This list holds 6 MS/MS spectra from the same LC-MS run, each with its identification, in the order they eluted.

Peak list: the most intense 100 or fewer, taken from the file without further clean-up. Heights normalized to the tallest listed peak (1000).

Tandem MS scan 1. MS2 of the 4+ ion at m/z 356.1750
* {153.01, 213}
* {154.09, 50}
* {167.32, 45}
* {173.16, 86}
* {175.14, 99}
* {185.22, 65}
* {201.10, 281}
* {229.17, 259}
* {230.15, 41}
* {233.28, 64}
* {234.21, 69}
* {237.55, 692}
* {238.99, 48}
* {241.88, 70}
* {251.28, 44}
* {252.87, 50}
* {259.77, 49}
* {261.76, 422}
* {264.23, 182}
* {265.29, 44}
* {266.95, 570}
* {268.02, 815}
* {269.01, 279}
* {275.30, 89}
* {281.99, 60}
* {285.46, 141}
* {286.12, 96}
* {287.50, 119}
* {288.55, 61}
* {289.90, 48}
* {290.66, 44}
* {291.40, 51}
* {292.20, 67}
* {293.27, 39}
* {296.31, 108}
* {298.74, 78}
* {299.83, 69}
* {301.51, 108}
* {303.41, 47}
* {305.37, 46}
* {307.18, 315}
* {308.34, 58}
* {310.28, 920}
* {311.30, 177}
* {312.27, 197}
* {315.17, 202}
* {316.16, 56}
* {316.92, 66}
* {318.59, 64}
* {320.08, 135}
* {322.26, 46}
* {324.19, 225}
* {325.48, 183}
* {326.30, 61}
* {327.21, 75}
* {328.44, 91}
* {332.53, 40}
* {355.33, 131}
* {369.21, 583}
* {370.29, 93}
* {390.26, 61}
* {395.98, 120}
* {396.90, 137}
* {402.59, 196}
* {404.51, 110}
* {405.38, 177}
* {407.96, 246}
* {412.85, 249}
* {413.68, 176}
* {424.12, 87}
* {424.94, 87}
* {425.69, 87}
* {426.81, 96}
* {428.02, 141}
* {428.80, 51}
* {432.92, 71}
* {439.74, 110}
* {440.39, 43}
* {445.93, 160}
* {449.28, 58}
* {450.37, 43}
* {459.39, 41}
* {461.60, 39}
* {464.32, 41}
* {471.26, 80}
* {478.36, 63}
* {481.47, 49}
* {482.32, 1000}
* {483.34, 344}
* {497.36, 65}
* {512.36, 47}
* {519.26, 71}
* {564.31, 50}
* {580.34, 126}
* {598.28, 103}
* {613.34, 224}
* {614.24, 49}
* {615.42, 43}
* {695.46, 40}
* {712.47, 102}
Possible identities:
1. SLHEMNPMLGHR, almost certain, 99%
Mods: none | Formula: C59H96N20O17S2 | Precursor error: +0.4 ppm | Cleavages seen: 8 of 11 | Residues whose order the peaks leave open: S1-L2, H3-M5
Fragment annotation:
482.32,y4
310.28,a3
237.55,y6(3+)
369.21,y3
483.34,y4 13C
307.18,y5(2+)
201.10,b2
412.85,y7(2+)
613.34,y5
312.27,y2
405.38,b7(2+)
598.28,b5
175.14,y1
370.29,y3 13C
173.16,a2
614.24,y5 13C
464.32,y4-H2O

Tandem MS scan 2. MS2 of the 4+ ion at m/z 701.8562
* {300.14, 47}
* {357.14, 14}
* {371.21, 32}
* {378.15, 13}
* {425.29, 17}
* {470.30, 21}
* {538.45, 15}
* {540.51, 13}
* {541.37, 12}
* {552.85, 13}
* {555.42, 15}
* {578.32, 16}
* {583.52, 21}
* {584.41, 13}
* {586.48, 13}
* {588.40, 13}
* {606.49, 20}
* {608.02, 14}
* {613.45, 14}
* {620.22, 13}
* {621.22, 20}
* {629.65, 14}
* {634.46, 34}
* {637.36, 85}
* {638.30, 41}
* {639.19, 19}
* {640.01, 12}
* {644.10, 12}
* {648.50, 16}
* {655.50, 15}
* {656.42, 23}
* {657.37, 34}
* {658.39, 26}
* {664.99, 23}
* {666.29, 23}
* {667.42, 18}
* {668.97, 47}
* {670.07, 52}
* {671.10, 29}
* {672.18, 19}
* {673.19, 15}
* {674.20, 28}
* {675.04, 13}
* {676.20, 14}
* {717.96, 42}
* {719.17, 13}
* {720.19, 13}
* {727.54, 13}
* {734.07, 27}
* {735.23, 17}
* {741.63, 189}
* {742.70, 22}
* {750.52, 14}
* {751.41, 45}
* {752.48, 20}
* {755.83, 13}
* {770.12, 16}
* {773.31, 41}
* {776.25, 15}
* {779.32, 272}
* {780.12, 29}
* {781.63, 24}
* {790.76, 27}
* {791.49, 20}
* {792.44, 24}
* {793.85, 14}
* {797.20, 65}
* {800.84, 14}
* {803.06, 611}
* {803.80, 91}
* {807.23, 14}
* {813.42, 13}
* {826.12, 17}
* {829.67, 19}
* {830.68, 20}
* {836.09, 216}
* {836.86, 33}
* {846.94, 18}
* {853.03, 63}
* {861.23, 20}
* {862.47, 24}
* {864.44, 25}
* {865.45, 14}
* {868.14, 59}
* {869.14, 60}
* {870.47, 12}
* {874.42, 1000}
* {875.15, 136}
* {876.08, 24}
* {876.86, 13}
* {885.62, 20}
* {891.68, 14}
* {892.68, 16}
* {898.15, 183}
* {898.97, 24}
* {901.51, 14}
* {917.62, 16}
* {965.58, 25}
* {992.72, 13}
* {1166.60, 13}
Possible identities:
1. LADVALAM(ox)SHEALQATNSTLNPDIHR, almost certain, 99%
Mods: oxidation on M8 | Formula: C118H194N36O41S | Precursor error: +1.2 ppm | Cleavages seen: 10 of 25 | Residues whose order the peaks leave open: A7-S18, P22-R26
Fragment annotation:
874.42,y24(3+)
803.06,y22(3+)
779.32,y21(3+)
836.09,y23(3+)
741.63,y20(3+)
898.15,y25(3+)
637.36,y5
300.14,b3
751.41,y6
638.30,y5 13C
864.44,y7
965.58,y8
470.30,b5
583.52,b6
752.48,y6 13C
865.45,y7 13C

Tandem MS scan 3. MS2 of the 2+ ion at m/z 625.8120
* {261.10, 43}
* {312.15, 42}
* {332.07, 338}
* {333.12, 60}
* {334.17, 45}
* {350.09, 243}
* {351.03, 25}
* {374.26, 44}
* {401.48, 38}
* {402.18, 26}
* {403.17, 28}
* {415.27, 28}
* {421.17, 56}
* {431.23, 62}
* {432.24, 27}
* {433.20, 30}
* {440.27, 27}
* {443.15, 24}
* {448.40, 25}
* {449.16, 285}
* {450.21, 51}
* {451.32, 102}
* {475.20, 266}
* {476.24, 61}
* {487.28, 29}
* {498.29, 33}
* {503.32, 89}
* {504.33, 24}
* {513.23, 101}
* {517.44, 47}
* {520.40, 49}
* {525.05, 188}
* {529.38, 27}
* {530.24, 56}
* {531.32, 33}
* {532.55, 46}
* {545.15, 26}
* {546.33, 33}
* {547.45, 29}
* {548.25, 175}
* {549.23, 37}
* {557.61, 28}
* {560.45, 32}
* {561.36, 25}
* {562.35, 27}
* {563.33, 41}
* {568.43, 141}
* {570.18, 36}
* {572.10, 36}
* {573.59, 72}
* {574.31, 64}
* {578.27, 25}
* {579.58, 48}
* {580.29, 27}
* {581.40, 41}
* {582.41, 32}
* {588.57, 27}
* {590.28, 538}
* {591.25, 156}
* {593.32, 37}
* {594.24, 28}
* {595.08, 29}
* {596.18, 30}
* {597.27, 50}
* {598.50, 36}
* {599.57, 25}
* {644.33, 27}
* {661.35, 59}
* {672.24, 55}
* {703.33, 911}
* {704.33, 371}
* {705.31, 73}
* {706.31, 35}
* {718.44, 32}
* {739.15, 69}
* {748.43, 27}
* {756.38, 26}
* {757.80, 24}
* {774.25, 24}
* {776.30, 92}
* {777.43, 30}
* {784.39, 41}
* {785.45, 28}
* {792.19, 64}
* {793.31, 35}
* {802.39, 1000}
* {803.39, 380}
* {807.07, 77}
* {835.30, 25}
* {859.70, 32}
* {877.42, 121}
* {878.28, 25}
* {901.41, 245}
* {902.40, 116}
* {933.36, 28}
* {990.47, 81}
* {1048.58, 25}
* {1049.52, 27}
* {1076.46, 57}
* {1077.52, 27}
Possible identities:
1. DSFVVLDYHR, almost certain, 99%
Mods: none | Formula: C57H83N15O17 | Precursor error: +0.2 ppm | Cleavages seen: 9 of 9 | Residues whose order the peaks leave open: none
Fragment annotation:
802.39,y6
703.33,y5
590.28,y4
803.39,y6 13C
704.33,y5 13C
332.07,b3-H2O
449.16,b4
475.20,y3
901.41,y7
350.09,b3
525.05,y8(2+)
548.25,b5
591.25,y4 13C
568.43,y9(2+)
902.40,y7 13C
451.32,y7(2+)
776.30,b7
431.23,b4-H2O
476.24,y3 13C
661.35,b6
1076.46,b9
421.17,a4
530.24,b5-H2O
450.21,b4 13C
312.15,y2
784.39,y6-H2O
549.23,b5 13C
777.43,b7 13C
1077.52,b9 13C
351.03,b3 13C

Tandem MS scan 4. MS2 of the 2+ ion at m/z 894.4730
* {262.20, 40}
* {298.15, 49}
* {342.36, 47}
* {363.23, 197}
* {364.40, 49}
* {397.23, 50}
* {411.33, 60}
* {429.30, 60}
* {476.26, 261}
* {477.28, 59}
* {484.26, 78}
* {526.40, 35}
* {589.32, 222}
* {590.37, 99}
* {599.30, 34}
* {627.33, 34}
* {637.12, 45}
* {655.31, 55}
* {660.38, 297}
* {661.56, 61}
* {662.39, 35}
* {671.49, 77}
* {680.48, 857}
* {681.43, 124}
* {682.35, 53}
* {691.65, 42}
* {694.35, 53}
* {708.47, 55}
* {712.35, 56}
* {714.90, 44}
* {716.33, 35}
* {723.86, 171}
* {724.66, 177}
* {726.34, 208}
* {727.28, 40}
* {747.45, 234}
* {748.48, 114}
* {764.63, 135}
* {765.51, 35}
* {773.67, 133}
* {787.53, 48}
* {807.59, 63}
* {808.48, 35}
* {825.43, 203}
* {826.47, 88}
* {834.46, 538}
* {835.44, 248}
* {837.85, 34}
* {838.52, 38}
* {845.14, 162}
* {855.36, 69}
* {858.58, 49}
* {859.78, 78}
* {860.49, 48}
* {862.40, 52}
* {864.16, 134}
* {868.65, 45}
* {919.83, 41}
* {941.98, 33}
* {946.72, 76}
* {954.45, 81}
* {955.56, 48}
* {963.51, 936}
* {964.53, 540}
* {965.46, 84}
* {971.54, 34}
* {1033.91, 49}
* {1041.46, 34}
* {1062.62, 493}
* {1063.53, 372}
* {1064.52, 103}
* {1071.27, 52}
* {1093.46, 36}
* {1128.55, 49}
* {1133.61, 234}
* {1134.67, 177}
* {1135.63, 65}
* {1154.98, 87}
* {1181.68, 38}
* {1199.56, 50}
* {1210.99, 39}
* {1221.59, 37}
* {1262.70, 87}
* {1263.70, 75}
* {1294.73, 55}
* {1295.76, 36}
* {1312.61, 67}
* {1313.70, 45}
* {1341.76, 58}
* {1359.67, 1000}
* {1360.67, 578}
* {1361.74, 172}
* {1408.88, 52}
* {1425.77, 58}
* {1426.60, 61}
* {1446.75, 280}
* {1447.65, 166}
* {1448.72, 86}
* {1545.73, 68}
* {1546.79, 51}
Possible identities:
1. LEVSPEAVESSALLTSR, almost certain, 99%
Mods: none | Formula: C76H130N20O29 | Precursor error: +0.1 ppm | Cleavages seen: 14 of 16 | Residues whose order the peaks leave open: L1-E2, S16-R17
Fragment annotation:
1359.67,y13
963.51,y9
680.48,y13(2+)
1360.67,y13 13C
964.53,y9 13C
834.46,y8
1062.62,y10
1063.53,y10 13C
660.38,y6
1446.75,y14
476.26,y4
835.44,y8 13C
747.45,y7
1133.61,y11
589.32,y5
726.34,b7
825.43,b8
363.23,y3
1134.67,y11 13C
723.86,y14(2+)
1447.65,y14 13C
764.63,y15-H2O(2+)
773.67,y15(2+)
748.48,y7 13C
590.37,y5 13C
826.47,b8 13C
1262.70,y12
954.45,b9
1263.70,y12 13C
1545.73,y15
1312.61,b13
1426.60,b14 13C
661.56,y6 13C
411.33,b4-H2O
429.30,b4
477.28,y4 13C
1341.76,y13-H2O
1425.77,b14
655.31,b6
1294.73,b13-H2O
708.47,b7-H2O
1546.79,y15 13C
1199.56,b12
364.40,y3 13C
1128.55,b11
955.56,b9 13C
1313.70,b13 13C
727.28,b7 13C
262.20,y2
1295.76,b13-H2O 13C
526.40,b5
1041.46,b10
627.33,a6

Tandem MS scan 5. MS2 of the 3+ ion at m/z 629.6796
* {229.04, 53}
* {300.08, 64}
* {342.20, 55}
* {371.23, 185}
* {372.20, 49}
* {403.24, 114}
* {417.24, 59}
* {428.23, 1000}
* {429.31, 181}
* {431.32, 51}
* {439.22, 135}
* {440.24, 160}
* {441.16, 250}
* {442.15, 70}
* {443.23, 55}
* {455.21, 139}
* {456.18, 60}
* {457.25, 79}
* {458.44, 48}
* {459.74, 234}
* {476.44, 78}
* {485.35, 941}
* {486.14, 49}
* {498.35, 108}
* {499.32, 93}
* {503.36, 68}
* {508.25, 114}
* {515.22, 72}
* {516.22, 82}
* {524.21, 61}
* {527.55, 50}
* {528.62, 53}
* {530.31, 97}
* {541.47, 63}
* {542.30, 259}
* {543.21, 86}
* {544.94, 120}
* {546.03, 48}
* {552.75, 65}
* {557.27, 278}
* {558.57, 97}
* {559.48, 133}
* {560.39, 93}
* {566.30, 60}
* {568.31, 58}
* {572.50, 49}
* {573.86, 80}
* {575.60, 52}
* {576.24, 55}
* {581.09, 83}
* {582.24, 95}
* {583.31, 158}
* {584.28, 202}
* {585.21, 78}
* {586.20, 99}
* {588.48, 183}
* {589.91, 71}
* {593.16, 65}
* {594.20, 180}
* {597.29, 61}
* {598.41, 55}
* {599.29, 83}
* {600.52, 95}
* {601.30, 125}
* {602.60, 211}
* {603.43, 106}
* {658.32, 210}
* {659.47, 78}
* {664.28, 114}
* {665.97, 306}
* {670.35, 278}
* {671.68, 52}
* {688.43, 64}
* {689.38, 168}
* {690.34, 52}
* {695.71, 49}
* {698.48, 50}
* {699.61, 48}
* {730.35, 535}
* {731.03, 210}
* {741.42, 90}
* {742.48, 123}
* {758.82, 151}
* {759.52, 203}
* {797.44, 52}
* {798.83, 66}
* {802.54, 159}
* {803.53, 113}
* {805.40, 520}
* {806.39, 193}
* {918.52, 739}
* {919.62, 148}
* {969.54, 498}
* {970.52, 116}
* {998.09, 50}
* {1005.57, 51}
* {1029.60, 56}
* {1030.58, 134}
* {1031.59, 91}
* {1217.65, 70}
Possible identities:
1. VM(ox)AIVQFLPMALEGPVR, almost certain, 99%
Mods: oxidation on M2 | Formula: C86H143N21O22S2 | Precursor error: +0.6 ppm | Cleavages seen: 11 of 16 | Residues whose order the peaks leave open: V1-I4, P15-R17
Fragment annotation:
428.23,y4
485.35,y9(2+)
918.52,b8
730.35,b13(2+)
805.40,b7
969.54,y9
665.97,b12(2+)
670.35,y6
557.27,y5
542.30,y10(2+)
459.74,b8(2+)
658.32,b6
806.39,b7 13C
371.23,y3
429.31,y4 13C
758.82,b14(2+)
919.62,b8 13C
970.52,y9 13C
403.24,a4 or b7(2+)
508.25,b9(2+)
530.31,b5
600.52,b11-H2O(2+)
741.42,y7
573.86,b10(2+)
659.47,b6 13C
1217.65,b11
300.08,b3-H2O
229.04,b2-H2O
431.32,b4
372.20,y3 13C

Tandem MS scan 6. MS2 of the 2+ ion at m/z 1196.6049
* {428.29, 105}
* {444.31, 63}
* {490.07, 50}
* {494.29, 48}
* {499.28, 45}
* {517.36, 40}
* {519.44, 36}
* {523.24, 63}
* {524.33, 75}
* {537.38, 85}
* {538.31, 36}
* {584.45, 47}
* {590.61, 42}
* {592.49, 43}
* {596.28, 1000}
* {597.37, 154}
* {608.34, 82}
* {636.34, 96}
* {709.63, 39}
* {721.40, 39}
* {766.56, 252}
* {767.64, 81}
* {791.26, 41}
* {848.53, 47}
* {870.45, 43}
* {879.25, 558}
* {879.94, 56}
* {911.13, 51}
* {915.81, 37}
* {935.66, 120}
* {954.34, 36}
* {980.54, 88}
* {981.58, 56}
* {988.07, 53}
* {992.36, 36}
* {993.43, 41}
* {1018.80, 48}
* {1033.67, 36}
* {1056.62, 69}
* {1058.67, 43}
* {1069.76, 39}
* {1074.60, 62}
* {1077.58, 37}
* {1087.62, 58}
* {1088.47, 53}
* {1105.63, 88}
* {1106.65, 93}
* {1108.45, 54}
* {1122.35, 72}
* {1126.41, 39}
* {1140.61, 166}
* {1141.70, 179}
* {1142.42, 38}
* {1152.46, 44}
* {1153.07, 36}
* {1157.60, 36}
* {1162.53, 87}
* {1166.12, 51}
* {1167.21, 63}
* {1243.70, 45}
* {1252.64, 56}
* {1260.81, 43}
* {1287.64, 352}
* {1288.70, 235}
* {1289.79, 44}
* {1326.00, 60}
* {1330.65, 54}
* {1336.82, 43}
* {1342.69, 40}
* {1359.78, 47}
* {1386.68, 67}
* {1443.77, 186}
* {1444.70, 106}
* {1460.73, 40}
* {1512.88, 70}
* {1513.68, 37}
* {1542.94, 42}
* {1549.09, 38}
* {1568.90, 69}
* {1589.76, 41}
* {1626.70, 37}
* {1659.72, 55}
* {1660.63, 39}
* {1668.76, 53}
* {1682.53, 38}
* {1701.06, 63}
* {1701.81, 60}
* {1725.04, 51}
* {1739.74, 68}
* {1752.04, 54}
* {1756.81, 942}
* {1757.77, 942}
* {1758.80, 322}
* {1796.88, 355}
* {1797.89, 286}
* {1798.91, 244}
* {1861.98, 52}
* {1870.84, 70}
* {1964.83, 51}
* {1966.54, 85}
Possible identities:
1. EVFFIPSEGVFC(cam)VDGIPAPGVR, almost certain, 99%
Mods: carbamidomethylation on C12 | Formula: C111H166N26O31S | Precursor error: +0.8 ppm | Cleavages seen: 11 of 21 | Residues whose order the peaks leave open: E1-F4, P6-E8, V13-D14, G15-I16, P19-R22
Fragment annotation:
596.28,y6
1756.81,y17
1757.77,y17 13C
879.25,y17(2+)
1796.88,b16
1287.64,y12
1797.89,b16 13C
766.56,y8
1288.70,y12 13C
1443.77,y14
1140.61,y11
597.37,y6 13C
935.66,y18(2+)
1444.70,y14 13C
428.29,y4
636.34,b5
1105.63,b10
980.54,y10
608.34,a5
767.64,y8 13C
1386.68,y13
523.24,b4
1087.62,b10-H2O
981.58,y10 13C
1252.64,b11
1964.83,b18
499.28,y5
1626.70,b14
1077.58,a10

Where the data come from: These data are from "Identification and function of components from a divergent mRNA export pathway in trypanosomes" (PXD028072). Biological source: Trypanosoma cruzi Dm28c. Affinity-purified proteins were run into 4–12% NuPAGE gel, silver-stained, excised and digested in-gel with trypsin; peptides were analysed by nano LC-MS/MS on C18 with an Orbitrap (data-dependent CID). Sample details: strain: Dm28c; genotype: wild type. Enzymatic digestion was performed using trypsin. For these measurements the instrument was LTQ Orbitrap XL ETD. Low-resolution MS/MS; allow 0.5 m/z on fragment masses.